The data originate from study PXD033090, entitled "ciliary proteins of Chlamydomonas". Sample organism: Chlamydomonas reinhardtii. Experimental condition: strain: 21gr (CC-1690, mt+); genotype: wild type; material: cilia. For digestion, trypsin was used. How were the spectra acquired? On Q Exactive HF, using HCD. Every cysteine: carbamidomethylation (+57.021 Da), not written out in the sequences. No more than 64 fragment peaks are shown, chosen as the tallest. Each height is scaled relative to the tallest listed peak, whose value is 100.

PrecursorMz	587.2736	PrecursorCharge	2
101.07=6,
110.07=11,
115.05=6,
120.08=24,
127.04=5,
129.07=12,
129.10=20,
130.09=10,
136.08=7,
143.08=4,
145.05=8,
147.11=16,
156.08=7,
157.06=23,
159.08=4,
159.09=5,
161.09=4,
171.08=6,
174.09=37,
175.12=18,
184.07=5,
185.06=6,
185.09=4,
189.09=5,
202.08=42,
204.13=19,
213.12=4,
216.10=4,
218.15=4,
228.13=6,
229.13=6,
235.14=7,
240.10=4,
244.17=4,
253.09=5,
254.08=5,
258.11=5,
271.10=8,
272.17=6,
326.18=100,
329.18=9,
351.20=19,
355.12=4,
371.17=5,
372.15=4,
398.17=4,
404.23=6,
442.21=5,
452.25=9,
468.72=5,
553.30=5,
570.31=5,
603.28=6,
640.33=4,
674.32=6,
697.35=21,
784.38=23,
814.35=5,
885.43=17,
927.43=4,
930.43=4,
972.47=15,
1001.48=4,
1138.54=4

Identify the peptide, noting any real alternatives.
NSSTSGSTTFGK (confident, 99%)

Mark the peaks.
147.11: y1
204.13: y2
351.20: y3
452.25: y4
553.30: y5
640.33: y6
697.35: y7
784.38: y8
885.43: y9
972.47: y10
202.08: b2
129.10: y1-H2O
130.09: y1-NH3
184.07: b2-H2O
185.06: b2-NH3
271.10: b3-H2O
372.15: b4-H2O
174.09: a2
161.09: int(ST-CO)
171.08: int(ST-H2O)
189.09: int(ST)
120.08: imm F

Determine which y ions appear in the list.
y1, y2, y3, y4, y5, y6, y7, y8, y9 and y10.

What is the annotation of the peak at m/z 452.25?
m/z 452.25 is identified as y4, representing the last 4 residues (TFGK), charge 1+.